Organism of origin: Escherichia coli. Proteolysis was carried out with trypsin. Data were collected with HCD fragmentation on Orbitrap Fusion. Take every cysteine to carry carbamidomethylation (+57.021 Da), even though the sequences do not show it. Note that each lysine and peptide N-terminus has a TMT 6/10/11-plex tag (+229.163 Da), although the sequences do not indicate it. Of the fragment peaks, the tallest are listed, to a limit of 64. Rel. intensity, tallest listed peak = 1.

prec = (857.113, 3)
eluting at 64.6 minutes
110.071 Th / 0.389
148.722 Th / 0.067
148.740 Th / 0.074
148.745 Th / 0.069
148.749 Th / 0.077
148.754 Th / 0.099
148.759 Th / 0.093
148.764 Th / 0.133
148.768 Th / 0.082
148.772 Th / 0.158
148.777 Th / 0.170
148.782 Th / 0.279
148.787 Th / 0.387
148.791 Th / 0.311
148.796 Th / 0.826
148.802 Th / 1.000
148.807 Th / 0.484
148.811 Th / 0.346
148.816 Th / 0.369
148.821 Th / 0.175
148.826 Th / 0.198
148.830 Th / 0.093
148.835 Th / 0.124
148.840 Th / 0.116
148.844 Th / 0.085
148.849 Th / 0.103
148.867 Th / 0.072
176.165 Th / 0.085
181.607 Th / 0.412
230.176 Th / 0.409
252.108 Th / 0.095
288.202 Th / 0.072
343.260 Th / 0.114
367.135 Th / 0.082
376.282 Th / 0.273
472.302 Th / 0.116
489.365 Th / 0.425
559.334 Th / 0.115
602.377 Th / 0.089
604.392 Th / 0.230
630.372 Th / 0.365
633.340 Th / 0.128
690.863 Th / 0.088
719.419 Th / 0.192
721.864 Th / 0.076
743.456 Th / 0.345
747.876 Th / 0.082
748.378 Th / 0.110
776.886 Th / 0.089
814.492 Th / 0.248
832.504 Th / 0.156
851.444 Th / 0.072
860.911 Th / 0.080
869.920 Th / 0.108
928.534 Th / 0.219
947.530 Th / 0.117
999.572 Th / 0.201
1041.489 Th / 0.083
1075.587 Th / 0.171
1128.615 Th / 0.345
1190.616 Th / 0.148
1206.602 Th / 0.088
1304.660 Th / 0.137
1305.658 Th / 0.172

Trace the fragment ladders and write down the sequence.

Precursor m/z 857.113 at 3+ works out to 2568.317 Da neutral mass.

y series, read from the C-terminus, beginning at water plus a proton (19.018):
y1 376.282: +357.264 = K(+229.16)
y2 489.365: +113.083 = L/I
y3 604.392: +115.027 = D
y4 719.419: +115.027 = D
y5 832.504: +113.085 = L/I
y6 947.530: +115.026 = D
y? 1075.587: +128.057 = a gap that may be Q, or A + G (this step gives no order)
y? 1190.616: +115.029 = D
y? 1304.660: +114.044 = N
From the final y ion to the whole peptide (MH+): 1264.66 = residues left unassigned

For the b series, read from the N-terminus and start from a proton (1.007):
b1 343.260: +342.253 = L/I with the terminal +229.16
b2 472.302: +129.042 = E
b3 559.334: +87.032 = S
b4 630.372: +71.038 = A
b5 743.456: +113.084 = L/I
b6 814.492: +71.036 = A
b7 928.534: +114.042 = N
b8 999.572: +71.038 = A
b9 1128.615: +129.043 = E

The complement of y 1304.660 lies 137.06 from b 1128.615: H

Partial sequence: LESALANAEHND{128.057}DLDDLK. Any L could be I.

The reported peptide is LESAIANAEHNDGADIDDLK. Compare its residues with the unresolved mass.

GA weighs 128.059, for the gap of 128.057.
Whole peptide: calculated 2568.307 Da, measured 2568.317.

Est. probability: 0.99
Fragment ions: 110.071 imm H, 343.260 b1, 376.282 y1, 472.302 b2, 489.365 y2, 559.334 b3, 602.377 a4, 604.392 y3, 630.372 b4, 633.340 b10^2, 719.419 y4, 743.456 b5, 747.876 b12^2, 748.378 b12^2 isotope, 776.886 y12-H2O^2, 814.492 b6, 832.504 y5, 851.444 prec-NH3^3, 860.911 b15-NH3^2, 869.920 y14-NH3^2, 928.534 b7, 947.530 y6, 999.572 b8, 1075.587 y8, 1128.615 b9, 1190.616 y9, 1304.660 y10, 1305.658 y10 isotope